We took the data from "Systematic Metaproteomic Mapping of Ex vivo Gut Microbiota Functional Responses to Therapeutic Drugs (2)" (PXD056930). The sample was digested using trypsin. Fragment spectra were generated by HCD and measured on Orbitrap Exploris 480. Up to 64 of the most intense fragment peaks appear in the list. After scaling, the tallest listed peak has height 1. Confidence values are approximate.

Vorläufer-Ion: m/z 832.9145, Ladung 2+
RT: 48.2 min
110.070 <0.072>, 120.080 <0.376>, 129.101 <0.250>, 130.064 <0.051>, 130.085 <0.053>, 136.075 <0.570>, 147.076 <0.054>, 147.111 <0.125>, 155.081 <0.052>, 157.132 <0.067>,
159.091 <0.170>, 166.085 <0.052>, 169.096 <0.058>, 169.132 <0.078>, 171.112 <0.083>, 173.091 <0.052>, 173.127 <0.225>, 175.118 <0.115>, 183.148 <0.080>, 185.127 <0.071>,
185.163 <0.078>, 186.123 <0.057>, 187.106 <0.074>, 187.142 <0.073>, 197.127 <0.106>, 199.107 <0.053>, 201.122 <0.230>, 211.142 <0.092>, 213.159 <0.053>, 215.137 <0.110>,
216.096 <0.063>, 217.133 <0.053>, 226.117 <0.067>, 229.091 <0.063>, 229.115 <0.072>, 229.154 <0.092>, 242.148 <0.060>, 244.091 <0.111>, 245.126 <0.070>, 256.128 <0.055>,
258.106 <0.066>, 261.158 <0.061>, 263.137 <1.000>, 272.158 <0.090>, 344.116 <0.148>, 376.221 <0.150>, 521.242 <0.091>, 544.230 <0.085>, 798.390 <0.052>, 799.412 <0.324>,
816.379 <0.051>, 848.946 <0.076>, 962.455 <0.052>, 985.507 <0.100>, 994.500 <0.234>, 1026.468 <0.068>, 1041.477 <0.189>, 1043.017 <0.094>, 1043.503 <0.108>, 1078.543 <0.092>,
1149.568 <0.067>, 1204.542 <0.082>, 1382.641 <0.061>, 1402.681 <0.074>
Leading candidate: DQGKDPATLDYVVPF, probability 0.75; something unlisted, probability 0.25
Fragment matches:
ion	m/z
immonium F	120.080
immonium Y	136.075
y1	166.085
a2	216.096
b2	244.091
y2-H2O	245.126
y2	263.137
b10++	521.242
b5	544.230
b10	1041.477
b11	1204.542
b13	1402.681